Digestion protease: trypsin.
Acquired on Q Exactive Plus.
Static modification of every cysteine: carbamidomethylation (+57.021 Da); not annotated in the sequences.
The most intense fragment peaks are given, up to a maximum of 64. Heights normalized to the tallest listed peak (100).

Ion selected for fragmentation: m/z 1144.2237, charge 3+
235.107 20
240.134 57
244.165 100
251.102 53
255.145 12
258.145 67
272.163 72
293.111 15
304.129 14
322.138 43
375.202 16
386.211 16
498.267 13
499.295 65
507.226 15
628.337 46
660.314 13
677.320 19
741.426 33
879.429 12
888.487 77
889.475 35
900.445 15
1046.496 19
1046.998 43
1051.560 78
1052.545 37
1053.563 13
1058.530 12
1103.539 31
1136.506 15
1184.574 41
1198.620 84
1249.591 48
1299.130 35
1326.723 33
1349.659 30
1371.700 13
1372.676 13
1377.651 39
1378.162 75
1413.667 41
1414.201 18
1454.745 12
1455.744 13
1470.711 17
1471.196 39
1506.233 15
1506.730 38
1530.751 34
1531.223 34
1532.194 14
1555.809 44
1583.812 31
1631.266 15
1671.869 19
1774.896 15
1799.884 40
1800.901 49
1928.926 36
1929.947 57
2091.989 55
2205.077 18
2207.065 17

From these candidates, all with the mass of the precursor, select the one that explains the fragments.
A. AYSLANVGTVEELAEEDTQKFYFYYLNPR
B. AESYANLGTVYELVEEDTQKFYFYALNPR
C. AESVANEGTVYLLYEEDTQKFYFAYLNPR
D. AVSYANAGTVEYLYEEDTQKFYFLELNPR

D, which is AVSYANAGTVEYLYEEDTQKFYFLELNPR. b and y ions with a match: 4 for A, 2 for B, 2 for C and 19 for D.

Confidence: 99%
Matched peaks: int YA = 235.107, b3-H2O = 240.134, int SY = 251.102, y2-NH3 = 255.145, b3 = 258.145, int EY = 293.111, int SYA-H2O = 304.129, int SYA = 322.138, y3 = 386.211, y4 = 499.295, y5 = 628.337, b7 = 677.320, y6 = 741.426, y7 = 888.487, y14++ = 900.445, y16++ = 1046.496, y16++ isotope = 1046.998, y8 = 1051.560, y18++ = 1184.574, y9 = 1198.620, y10 = 1326.723, y22++ = 1377.651, y22++ isotope = 1378.162, y12 = 1555.809, y14 = 1799.884, y14 isotope = 1800.901, y15 = 1928.926, y16 = 2091.989, y17 = 2205.077